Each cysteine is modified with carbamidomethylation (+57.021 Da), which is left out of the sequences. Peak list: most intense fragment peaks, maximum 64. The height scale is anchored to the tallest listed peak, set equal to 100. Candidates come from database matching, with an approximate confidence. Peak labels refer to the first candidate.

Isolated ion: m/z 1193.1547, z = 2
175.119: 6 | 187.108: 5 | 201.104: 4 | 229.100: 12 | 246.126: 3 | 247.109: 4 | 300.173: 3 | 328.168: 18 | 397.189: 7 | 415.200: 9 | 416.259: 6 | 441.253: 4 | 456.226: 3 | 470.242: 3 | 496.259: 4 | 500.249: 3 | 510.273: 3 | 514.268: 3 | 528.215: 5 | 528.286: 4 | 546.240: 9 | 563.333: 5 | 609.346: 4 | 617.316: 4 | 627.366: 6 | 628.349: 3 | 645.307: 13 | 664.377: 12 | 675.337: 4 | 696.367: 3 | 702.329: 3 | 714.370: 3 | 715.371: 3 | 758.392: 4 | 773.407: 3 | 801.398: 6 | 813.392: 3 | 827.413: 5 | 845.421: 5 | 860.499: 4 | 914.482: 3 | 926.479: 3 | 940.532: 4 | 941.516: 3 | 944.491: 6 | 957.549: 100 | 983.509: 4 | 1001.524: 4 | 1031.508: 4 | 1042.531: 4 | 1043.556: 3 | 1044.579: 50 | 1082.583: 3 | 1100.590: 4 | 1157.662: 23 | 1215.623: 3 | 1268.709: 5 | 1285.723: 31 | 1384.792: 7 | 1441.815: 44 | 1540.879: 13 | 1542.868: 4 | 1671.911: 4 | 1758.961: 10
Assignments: {"y1": 175.119, "y3": 416.259, "y4": 563.333, "y5": 664.377, "y7": 860.499, "y8": 957.549, "y9": 1044.579, "y10": 1157.662, "y11": 1285.723, "y12": 1384.792, "y13": 1441.815, "y14": 1540.879, "y15": 1671.911, "y16": 1758.961, "y19++": 1043.556, "b2": 187.108, "b5": 528.286, "b8": 845.421, "b9": 944.491, "b10": 1001.524, "b11": 1100.590, "y8-NH3": 940.532, "y11-NH3": 1268.709, "b5-H2O": 510.273, "b6-H2O": 609.346, "b7-H2O": 696.367, "b8-H2O": 827.413, "b9-H2O": 926.479, "b10-H2O": 983.509, "b11-H2O": 1082.583, "internal PM-CO": 201.104, "internal PM": 229.100, "internal PMV": 328.168, "internal PMVS": 415.200, "internal VLPM": 441.253, "internal PMVSM": 546.240, "internal PMVSMV": 645.307}
Proposed peptide: SVLPMVSMVGVQLSPPVTFQLR
Estimated confidence: secure, 99%
Not ruled out: -
Chemical formula: C108H181N27O29S2
Calculated monoisotopic mass: 2384.2960 Da
Bond coverage: 17 of 21
Protein's organism: Homo sapiens
Neutral mass: 2384.295 Da

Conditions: The sample analysed here came from Homo sapiens. Fragmentation: HCD.